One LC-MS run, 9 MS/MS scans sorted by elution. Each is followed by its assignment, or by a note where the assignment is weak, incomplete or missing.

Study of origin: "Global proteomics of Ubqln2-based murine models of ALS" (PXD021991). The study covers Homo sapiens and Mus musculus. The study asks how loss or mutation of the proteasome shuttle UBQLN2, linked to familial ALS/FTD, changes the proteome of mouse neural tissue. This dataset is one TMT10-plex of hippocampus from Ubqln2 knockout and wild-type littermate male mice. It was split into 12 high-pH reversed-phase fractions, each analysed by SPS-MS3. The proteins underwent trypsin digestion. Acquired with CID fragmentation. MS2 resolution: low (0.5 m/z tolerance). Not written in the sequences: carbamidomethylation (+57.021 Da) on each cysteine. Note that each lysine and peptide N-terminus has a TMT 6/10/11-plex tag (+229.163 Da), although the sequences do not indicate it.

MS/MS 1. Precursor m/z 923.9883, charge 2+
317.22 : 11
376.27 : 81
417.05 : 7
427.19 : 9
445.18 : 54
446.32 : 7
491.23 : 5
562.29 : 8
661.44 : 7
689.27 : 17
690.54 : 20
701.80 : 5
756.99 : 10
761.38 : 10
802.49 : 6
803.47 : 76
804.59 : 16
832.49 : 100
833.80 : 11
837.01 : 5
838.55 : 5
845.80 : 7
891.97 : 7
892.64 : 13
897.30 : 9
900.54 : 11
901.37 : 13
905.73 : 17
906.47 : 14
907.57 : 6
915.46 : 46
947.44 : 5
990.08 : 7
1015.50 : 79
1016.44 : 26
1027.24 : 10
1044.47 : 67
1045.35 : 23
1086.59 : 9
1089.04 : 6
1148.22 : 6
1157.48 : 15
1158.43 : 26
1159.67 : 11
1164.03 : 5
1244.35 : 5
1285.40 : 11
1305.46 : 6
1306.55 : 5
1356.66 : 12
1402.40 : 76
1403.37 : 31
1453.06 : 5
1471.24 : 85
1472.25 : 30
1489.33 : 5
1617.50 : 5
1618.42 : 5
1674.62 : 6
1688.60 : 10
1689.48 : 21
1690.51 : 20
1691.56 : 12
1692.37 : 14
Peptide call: SQPFNPDAAQAN(+0.98)K
Probability: 0.99
Alternatives: none close
Modifications: deamidation on N12
Bonds covered: 12 of 12
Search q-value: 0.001
Order taken from the database: none
Peak identities: 376.27 y1; 491.23 y2; 562.29 y3; 690.54 y4; 761.38 y5; 832.49 y6; 947.44 y7; 1044.47 y8; 1158.43 y9; 1305.46 y10; 1402.40 y11; 701.80 y11^2+; 317.22 b1; 445.18 b2; 689.27 b4; 803.47 b5; 900.54 b6; 1015.50 b7; 1086.59 b8; 1157.48 b9; 1285.40 b10; 1356.66 b11; 756.99 y12-18^2+; 427.19 b2-18; 661.44 a4; 446.32 b2 13C; 804.59 b5 13C; 1016.44 b7 13C; 1045.35 y8 13C; 1306.55 y10 13C; 1403.37 y11 13C

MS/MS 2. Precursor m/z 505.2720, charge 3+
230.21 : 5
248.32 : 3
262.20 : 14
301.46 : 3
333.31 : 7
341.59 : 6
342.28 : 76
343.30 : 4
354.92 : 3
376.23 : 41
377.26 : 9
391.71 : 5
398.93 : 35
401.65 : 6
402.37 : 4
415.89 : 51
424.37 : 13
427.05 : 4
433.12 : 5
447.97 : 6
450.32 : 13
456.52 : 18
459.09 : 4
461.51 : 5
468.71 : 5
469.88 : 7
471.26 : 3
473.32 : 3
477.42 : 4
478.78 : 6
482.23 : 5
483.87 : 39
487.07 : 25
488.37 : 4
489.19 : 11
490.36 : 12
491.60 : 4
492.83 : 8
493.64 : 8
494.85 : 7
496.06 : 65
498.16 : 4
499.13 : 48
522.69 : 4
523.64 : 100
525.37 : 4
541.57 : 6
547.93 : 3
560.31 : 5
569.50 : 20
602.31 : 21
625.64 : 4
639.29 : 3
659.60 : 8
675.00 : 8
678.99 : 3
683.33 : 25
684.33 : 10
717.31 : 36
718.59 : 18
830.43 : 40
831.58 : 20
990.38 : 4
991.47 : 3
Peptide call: CVIDICM(+15.99)K via the M+1 peak
Probability: 0.99
Alternatives: none close
Modifications: oxidation on M7
Bonds covered: 6 of 7
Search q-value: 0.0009
Order taken from the database: C1-V2
Peak identities: 376.23 y1; 262.20 y2^2+; 683.33 y3; 342.28 y3^2+; 398.93 y4^2+; 456.52 y5^2+; 489.19 b2; 602.31 b3; 717.31 b4; 830.43 b5; 415.89 b5^2+; 990.38 b6; 496.06 b6^2+; 569.50 b7^2+; 471.26 b2-18; 499.13 p-18^3+; 377.26 y1 13C; 684.33 y3 13C; 831.58 b5 13C; 991.47 b6 13C

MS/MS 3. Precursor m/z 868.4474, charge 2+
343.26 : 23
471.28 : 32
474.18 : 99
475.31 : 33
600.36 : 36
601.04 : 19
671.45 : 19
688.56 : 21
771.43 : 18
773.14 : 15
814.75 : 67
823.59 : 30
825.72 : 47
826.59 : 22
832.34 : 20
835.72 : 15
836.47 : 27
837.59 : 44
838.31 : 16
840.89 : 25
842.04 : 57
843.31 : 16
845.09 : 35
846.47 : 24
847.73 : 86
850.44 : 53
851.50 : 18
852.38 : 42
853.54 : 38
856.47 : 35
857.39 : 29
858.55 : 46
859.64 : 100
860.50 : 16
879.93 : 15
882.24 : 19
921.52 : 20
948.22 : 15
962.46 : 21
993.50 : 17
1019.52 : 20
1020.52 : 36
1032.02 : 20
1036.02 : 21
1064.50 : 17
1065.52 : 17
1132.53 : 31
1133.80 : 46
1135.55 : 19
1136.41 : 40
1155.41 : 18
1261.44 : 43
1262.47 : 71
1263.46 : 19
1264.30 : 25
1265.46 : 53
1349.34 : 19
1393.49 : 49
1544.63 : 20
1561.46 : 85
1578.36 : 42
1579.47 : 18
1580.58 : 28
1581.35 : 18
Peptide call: LQEAANYIESPDR via the M+1 peak
Probability: 0.60
Alternatives: LQEAAN(+0.98)YIESPDR (confidence 0.40)
A deamidated peptide is hard to tell from a heavier isotope of the unmodified one.
Peak identities (top candidate): 474.18 y4; 993.50 y8; 1064.50 y9; 1135.55 y10; 343.26 b1; 471.28 b2; 600.36 b3; 671.45 b4; 856.47 b6; 1019.52 b7; 1132.53 b8; 475.31 y4 13C

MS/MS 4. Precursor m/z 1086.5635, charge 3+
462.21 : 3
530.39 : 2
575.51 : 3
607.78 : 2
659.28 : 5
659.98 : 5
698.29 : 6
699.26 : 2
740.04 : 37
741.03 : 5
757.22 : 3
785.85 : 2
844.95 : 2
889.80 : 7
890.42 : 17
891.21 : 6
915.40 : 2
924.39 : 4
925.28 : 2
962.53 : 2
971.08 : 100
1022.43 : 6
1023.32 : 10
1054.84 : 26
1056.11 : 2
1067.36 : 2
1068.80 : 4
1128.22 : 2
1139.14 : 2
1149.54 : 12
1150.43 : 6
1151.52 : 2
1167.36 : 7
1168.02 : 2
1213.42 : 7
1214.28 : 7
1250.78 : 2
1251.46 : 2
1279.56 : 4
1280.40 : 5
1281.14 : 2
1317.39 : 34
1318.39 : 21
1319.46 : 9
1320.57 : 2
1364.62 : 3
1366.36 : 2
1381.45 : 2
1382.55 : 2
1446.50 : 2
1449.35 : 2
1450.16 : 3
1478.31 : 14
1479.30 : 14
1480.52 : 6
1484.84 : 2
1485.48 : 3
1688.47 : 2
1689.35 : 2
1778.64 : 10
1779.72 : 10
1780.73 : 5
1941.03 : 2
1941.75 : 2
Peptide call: HYPAPEGPAPAPPGPLPPAPNSGTGPSGVAGGR via the M+1 peak
Probability: 0.65
Alternatives: HYPAPEGPAPAPPGPLPPAPN(+0.98)SGTGPSGVAGGR (confidence 0.10)
A deamidated peptide is hard to tell from a heavier isotope of the unmodified one.
Peak identities (top candidate): 757.22 y9; 1213.42 y14; 1381.45 y16; 1478.31 y17; 740.04 y17^2+; 1054.84 y24^2+; 698.29 b4; 924.39 b6; 1149.54 b9; 1317.39 b11; 659.28 b11^2+; 1778.64 b16; 890.42 b16^2+; 1022.43 b19^2+; 1250.78 b24^2+; 699.26 b4 13C; 925.28 b6 13C; 1150.43 b9 13C; 1318.39 b11 13C; 1382.55 y16 13C; 1479.30 y17 13C; 1779.72 b16 13C

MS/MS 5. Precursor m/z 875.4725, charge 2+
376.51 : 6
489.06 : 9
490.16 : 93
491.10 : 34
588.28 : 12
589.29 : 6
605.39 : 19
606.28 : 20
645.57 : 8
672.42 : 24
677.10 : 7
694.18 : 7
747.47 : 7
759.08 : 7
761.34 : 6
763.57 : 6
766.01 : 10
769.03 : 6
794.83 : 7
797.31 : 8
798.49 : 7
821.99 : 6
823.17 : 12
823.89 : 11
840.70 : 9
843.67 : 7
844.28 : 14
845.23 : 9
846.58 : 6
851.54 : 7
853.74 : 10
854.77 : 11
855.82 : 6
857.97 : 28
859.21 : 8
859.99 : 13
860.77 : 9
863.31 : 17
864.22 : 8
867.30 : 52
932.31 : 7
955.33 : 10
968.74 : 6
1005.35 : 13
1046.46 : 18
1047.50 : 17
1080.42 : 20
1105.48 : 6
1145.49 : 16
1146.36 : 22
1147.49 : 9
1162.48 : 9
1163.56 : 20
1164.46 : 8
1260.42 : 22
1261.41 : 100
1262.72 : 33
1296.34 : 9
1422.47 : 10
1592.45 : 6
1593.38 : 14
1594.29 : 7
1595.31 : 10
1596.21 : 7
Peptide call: VCVGTWNVN(+0.98)GGK
Probability: 0.99
Alternatives: none close
Modifications: deamidation on N9
Bonds covered: 7 of 11
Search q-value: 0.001
Order taken from the database: V1-C2, T5-W6, G10-K12
Peak identities: 490.16 y3; 605.39 y4; 1105.48 y8; 1162.48 y9; 1261.41 y10; 489.06 b2; 588.28 b3; 932.31 b6; 1046.46 b7; 1145.49 b8; 1260.42 b9; 867.30 p-17^2+; 491.10 y3 13C; 589.29 b3 13C

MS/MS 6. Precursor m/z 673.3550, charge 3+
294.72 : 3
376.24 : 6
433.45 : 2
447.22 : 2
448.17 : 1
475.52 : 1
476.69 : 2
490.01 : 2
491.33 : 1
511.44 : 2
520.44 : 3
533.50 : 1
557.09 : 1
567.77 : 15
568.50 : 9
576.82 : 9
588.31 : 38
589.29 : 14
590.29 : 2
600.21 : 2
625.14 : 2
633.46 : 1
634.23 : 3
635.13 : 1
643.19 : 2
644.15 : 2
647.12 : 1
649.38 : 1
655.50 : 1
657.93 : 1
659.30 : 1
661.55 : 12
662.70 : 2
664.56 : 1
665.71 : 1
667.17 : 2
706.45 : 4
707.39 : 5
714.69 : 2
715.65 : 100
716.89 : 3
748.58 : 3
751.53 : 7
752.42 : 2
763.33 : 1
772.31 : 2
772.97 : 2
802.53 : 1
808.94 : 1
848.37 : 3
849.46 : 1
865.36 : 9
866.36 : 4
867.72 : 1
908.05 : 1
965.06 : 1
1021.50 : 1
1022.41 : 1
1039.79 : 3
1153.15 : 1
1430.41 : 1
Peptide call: MATFGSAGSINYPDK via the M+1 peak
Probability: 0.98
Alternatives: none close
Modifications: only the fixed ones
Bonds covered: 5 of 14
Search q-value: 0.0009
Order taken from the database: M1-S9, P13-D14
Peak identities: 376.24 y1; 588.31 y3; 294.72 y3^2+; 751.53 y4; 865.36 y5; 520.44 b9^2+; 576.82 b10^2+; 634.23 b11^2+; 715.65 b12^2+; 848.37 y5-17; 511.44 b9-18^2+; 567.77 b10-18^2+; 706.45 b12-18^2+; 667.17 p-18^3+; 589.29 y3 13C; 752.42 y4 13C; 849.46 y5-17 13C; 866.36 y5 13C

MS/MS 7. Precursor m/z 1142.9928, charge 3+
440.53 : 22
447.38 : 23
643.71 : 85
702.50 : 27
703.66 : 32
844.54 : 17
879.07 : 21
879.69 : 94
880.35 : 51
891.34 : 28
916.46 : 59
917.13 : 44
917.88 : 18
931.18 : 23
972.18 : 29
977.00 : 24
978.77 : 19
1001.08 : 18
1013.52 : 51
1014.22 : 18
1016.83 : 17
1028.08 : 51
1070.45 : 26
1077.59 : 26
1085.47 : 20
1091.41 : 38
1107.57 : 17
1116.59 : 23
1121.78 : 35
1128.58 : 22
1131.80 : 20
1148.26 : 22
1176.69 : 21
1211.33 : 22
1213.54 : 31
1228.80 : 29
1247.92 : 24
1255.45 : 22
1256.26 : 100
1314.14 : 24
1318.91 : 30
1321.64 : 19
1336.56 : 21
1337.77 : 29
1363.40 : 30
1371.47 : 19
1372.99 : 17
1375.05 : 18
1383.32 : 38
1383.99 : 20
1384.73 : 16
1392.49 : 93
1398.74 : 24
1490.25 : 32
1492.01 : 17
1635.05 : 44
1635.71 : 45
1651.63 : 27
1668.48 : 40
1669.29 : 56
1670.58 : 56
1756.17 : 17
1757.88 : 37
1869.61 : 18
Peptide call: STNVAVDSGGGLLKPTVASQNQSLPVAK via the M+1 peak
Probability: 0.90
Alternatives: none close
Modifications: only the fixed ones
Bonds covered: 12 of 27
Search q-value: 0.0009
Source protein: Isoform 2 of Phosphatidylinositol-binding clathrin assembly protein (Picalm, Q7M6Y3-2)
Order taken from the database: S1-V4, V6-D7, S8-L12, P15-T16, A18-S19, N21-L24, P25-V26, A27-K28
Peak identities: 447.38 y2; 1085.47 y8; 1213.54 y9; 1371.47 y11; 1013.52 y15^2+; 1070.45 y16^2+; 1398.74 y24^2+; 702.50 b5; 916.46 b7; 1757.88 b14; 879.69 b14^2+; 978.77 b16^2+; 1028.08 b17^2+; 1107.57 b19^2+; 1392.49 b24^2+; 1490.25 b26^2+; 1383.32 b24-18^2+

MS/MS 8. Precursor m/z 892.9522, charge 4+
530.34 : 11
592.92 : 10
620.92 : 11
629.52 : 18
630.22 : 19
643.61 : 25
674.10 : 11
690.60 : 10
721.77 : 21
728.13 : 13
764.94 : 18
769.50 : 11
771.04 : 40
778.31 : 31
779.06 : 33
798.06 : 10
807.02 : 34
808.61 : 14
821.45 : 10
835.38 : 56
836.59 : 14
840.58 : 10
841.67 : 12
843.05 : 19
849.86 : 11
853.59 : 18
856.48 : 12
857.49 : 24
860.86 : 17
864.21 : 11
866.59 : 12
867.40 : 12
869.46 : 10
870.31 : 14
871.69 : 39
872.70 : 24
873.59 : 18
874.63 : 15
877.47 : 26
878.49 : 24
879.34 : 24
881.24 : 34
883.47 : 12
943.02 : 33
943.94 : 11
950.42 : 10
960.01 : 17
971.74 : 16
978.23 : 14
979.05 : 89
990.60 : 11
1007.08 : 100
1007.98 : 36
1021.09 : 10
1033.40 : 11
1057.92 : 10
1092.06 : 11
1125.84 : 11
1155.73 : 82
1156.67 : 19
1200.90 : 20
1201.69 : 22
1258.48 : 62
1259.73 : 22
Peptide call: LPHNATTGYEELLSEAGPAEPTDSSGALQGGLR via the M+1 peak
Probability: 0.90
Alternatives: none close
Modifications: only the fixed ones
Bonds covered: 8 of 32
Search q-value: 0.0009
Source protein: Protein bassoon (Bsn, O88737)
Order taken from the database: L1-Y9, S14-E15, G17-E20, P21-S25, G26-L28, Q29-R33
Peak identities: 530.34 y5; 771.04 y8; 1258.48 y13; 807.02 y17^2+; 950.42 y20^2+; 592.92 b9^2+; 721.77 b11^2+; 943.02 b15^2+; 1155.73 b20^2+; 778.31 y16^2+ or b12^2+; 835.38 b13^2+ or a6; 1007.08 y21^2+ or b17^2+

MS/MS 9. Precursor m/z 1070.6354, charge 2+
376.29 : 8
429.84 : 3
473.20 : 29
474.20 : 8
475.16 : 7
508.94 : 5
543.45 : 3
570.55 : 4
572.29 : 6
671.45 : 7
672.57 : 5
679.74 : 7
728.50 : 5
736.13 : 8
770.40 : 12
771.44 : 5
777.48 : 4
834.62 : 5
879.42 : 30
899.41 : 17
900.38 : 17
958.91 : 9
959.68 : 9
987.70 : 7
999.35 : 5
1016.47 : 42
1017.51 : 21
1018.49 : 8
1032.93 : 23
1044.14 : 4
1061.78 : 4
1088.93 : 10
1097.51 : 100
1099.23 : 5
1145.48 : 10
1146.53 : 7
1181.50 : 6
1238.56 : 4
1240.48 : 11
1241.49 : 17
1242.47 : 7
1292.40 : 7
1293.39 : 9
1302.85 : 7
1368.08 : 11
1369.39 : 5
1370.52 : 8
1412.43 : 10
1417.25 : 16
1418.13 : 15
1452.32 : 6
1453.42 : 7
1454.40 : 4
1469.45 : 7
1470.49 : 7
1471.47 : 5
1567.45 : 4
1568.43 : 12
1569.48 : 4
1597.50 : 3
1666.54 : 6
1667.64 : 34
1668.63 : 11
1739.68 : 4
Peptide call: ITVQ(+0.98)VEPVCGVGVVPK
Probability: 0.55
Alternatives: ITVQVEPVCGVGVVPK via the M+1 peak (confidence 0.30)
A deamidated peptide is hard to tell from a heavier isotope of the unmodified one.
Source protein: Phosphatidylinositol 4-phosphate 5-kinase type-1 gamma (Pip5k1c, O70161)
Peak identities (top candidate): 376.29 y1; 473.20 y2; 671.45 y4; 728.50 y5; 1240.48 y10; 1369.39 y11; 1597.50 y13; 899.41 y15^2+; 900.38 b6; 1412.43 b11; 1469.45 b12; 1568.43 b13; 1667.64 b14; 1238.56 b9-18; 474.20 y2 13C; 1470.49 b12 13C; 1569.48 b13 13C; 1668.63 b14 13C